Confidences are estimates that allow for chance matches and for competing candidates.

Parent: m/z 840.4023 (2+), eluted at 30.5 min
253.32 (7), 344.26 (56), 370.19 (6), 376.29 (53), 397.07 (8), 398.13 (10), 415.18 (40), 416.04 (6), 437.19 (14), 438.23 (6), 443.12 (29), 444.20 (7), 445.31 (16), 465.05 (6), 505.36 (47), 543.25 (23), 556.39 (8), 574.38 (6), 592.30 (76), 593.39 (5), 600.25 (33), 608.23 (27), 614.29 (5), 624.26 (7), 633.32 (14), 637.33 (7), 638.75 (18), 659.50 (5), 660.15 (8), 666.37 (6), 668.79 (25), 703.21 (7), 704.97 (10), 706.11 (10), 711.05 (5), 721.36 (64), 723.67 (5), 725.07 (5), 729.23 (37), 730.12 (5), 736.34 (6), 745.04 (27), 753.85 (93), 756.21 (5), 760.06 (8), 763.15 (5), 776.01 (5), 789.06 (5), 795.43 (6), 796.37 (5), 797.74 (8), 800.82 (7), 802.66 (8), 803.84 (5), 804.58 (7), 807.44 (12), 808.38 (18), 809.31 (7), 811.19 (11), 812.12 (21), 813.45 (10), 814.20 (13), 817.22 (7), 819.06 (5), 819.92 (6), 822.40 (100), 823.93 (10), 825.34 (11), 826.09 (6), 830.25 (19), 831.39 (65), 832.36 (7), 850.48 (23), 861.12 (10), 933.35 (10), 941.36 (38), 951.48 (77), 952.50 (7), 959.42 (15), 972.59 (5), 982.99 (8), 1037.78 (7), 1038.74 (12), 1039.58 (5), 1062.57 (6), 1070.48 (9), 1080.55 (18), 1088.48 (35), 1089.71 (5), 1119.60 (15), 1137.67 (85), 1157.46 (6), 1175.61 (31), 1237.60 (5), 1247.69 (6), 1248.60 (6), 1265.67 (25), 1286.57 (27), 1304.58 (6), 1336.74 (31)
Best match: (ac)-MK(ac)AQGETEESEK(tmt)
Confidence: 99%
Lower-ranked matches: none
Modifications: acetylation on the N-terminus, acetylation on K2 and a TMT 6/10/11-plex tag on K12
Molecular formula: C66[13C]4H115N16[15N]O28S
Error: -1.3 ppm
Share of listed intensity explained: 65%
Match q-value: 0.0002
Neutral mass: 1678.790 Da
Fragment ions: 344.26 b2, 376.29 y1, 398.13 b3-NH3, 415.18 b3, 416.04 b3 iso1, 505.36 y2, 543.25 b4, 574.38 y3-H2O, 592.30 y3, 593.39 y3 iso1, 600.25 b5, 633.32 y9++, 668.79 y10++, 721.36 y4, 729.23 b6, 730.12 b6 iso1, 745.04 y11-H2O++, 753.85 y11++, 813.45 b7-NH3, 830.25 b7, 831.39 parent-H2O++, 850.48 y5, 941.36 b8-H2O, 951.48 y6, 952.50 y6 iso1, 959.42 b8, 1062.57 y7-H2O, 1070.48 b9-H2O, 1080.55 y7, 1088.48 b9, 1119.60 y8-H2O, 1137.67 y8, 1157.46 b10-H2O, 1175.61 b10, 1247.69 y9-H2O, 1265.67 y9, 1286.57 b11-H2O, 1304.58 b11, 1336.74 y10

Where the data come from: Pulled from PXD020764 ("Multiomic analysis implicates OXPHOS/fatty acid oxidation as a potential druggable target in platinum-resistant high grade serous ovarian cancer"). Source species: Homo sapiens. Experimental condition: material: cells; health: high grade serous ovarian cancer; extract: acetyl-lysine peptide enrichment (acetylome); multiplexed conditions: cell line pairs (platinum-sensitive and resistant), carboplatin 8 h, 24 h or vehicle, plus bridge channel. Proteins were cut into peptides with trypsin. Acquisition details: instrument Orbitrap Fusion, fragmentation CID. Low-resolution MS/MS; allow 0.5 m/z on fragment masses.